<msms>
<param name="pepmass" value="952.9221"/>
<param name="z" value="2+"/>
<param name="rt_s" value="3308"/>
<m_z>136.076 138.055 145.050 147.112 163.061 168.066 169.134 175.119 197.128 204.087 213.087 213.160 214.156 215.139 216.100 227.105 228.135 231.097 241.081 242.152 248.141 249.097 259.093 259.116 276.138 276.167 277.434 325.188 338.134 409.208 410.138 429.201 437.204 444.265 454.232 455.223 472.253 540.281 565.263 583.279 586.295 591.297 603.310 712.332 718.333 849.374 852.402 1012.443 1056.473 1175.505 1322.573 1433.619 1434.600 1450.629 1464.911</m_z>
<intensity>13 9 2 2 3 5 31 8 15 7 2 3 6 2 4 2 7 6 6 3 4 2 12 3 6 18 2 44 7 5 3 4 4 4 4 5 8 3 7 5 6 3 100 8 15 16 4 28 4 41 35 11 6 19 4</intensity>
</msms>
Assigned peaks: {"y1 +R": 175.119, "y2 +T": 276.167, "y5 +PTE": 603.310, "y6 +D": 718.333, "y7 +M": 849.374, "y8 +Y": 1012.443, "y9 +Y": 1175.505, "y10 +F": 1322.573, "y11 +Q": 1450.629, "b2 +EE": 259.093, "b5 +PVQ": 583.279, "b8 +FYY": 1056.473, "y11-NH3": 1433.619, "b2-H2O": 241.081, "b3-H2O": 338.134, "b4-H2O": 437.204, "b5-H2O": 565.263, "b6-H2O": 712.332, "a2": 231.097, "PV-CO internal": 169.134, "PV internal": 197.128, "DP internal": 213.087, "VQ internal": 228.135, "PVQ internal": 325.188, "YMD internal": 410.138, "PTET internal": 429.201, "EPVQ internal": 454.232, "PVQF internal": 472.253, "Imm-Y": 136.076}
Best match: EEPVQFYYMDPTETR - 0.99
Modified residues: none | Molecular formula: C85H121N19O29S | Calculated mass: 1903.8298 Da | Backbone bonds with an ion: 10 of 14 | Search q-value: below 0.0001 | Precursor neutral mass: 1903.830 Da

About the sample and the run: Proteins were cut into peptides with trypsin. For these spectra the fragmentation method was HCD.